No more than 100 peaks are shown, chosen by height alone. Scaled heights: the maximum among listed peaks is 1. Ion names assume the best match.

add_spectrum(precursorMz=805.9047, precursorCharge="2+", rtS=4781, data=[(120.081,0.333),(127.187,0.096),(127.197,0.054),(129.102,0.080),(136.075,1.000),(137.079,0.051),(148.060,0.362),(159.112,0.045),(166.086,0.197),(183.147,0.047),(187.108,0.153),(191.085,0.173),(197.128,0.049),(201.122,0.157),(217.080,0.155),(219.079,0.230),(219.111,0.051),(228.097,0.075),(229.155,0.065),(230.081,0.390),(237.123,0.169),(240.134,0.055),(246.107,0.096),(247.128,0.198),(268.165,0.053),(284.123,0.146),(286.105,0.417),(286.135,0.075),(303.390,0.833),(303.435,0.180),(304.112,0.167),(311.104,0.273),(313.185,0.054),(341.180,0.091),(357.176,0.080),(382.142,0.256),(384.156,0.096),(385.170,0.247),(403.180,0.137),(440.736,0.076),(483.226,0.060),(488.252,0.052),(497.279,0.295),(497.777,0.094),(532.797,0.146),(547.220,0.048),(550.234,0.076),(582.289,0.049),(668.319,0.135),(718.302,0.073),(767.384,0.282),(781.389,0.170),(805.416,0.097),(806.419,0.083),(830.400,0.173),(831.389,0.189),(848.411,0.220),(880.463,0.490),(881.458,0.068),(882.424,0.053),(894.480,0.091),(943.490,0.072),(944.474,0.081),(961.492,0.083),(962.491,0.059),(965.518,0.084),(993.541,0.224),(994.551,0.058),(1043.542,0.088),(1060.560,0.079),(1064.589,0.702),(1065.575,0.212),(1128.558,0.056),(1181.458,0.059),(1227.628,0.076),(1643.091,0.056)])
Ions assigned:
166.09	y(1) +F
237.12	y(2) +A
384.16	y(3) +M[+15.9949]
547.22	y(4) +Y
197.13	b(2) +VP
268.17	b(3) +A
767.38	b(8)
880.46	b(9) +I
993.54	b(10) +L
1064.59	b(11) +A
219.11	y(2)-H2O
483.23	y(4)-CH4SO
240.13	internal PAA
382.14	internal AYM[+15.9949]
120.08	immonium F
136.08	immonium Y
137.08	immonium Y M+1
994.55	b(10) M+1
Call: VPAAGWGQILAYM[+15.9949]AF
Reliability: 99%
Mods: oxidation on M13; Chemical formula: C77H111N17O19S; Calculated mass: 1609.7963 Da; Precursor error: -0.9 ppm; Intensity explained: 34%; Specificity: one end was not made by the enzyme

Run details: The protein sample was treated with trypsin for digestion. Fragmented by HCD.